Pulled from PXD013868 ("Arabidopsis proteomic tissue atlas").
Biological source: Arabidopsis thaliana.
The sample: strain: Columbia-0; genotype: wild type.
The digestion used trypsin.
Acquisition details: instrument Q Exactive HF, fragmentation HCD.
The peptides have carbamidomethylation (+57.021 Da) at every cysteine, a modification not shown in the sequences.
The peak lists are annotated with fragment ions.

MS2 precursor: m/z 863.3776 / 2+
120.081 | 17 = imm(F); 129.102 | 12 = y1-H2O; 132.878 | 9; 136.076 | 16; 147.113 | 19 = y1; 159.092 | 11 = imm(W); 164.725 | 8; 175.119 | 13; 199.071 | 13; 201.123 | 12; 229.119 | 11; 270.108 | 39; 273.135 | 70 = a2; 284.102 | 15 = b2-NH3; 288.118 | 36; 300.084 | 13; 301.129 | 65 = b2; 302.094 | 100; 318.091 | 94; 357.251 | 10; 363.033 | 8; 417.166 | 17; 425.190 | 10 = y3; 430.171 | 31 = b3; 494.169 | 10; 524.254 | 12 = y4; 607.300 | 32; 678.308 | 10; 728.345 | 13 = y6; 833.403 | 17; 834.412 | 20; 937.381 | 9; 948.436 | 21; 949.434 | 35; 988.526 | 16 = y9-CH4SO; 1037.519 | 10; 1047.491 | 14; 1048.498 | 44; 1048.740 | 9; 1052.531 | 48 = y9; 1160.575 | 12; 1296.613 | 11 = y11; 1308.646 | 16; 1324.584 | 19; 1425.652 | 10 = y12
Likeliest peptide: NWEEDPNIGFVM[Oxidation]MK
Confidence in the match: 50%
Close rivals: NWEEDPNIGFVMM[Oxidation]K (confidence 40%)